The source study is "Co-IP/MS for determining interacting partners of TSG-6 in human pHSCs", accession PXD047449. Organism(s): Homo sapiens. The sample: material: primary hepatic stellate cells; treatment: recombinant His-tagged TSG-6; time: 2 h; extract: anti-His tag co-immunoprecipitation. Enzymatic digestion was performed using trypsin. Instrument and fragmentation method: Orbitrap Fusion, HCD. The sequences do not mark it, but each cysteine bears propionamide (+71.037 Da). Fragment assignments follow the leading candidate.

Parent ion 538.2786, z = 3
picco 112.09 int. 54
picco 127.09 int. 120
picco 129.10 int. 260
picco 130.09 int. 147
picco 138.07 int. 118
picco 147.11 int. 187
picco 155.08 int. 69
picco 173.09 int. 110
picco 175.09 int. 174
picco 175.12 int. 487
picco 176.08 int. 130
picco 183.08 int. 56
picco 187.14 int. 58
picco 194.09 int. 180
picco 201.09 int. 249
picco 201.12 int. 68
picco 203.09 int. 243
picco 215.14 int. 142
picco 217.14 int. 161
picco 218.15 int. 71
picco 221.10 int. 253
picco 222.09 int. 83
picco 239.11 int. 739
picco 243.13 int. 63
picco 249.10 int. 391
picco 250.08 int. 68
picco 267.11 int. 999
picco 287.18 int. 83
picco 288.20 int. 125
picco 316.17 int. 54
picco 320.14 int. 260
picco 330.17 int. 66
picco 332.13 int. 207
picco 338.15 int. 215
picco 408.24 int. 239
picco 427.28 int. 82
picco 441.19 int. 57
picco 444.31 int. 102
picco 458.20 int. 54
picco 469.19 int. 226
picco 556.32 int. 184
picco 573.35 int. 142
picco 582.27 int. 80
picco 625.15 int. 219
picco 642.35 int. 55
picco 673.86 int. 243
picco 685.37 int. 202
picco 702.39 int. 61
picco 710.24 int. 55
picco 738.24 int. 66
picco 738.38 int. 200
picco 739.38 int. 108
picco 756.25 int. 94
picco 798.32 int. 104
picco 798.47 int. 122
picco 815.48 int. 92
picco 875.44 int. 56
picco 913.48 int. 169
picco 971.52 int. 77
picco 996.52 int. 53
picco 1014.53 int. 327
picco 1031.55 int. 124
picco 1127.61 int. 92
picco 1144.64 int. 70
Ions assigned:
112.09  imm. R-NH3
173.09  int EA-CO
175.09  int AM-CO
175.12  y(1)
183.08  int EA-H2O
187.14  int IT-CO
201.09  int EA
203.09  int AM
215.14  int IT
239.11  a(2)
243.13  int LE
249.10  b(2)-H2O
267.11  b(2)
287.18  y(4)++
288.20  y(2)
316.17  int AMI
320.14  b(3)-H2O
330.17  int ITD
332.13  int EAM
338.15  b(3)
408.24  y(6)++
427.28  y(3)-NH3
441.19  a(4)
444.31  y(3)
469.19  b(4)
556.32  y(4)-NH3
573.35  y(4)
582.27  b(5)
673.86  y(11)++
685.37  y(5)-NH3
702.39  y(5)
738.38  y(12)++
815.48  y(6)
913.48  y(7)-NH3
1014.53  y(8)-NH3
1031.55  y(8)
1127.61  y(9)-NH3
1144.64  y(9)
Putative peptide: HEAMITDLEERLR
P(correct): 99%
Mods: none; Elemental formula: C67H113N21O23S; Error: +6.2 ppm; Matched intensity: 71%; Bonds covered: 11 of 12; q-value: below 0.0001; Protein: Myosin-9 (MYH9, P35579); Protein positions: 1025-1037; Species: Homo sapiens; Order taken from the database: T6-D7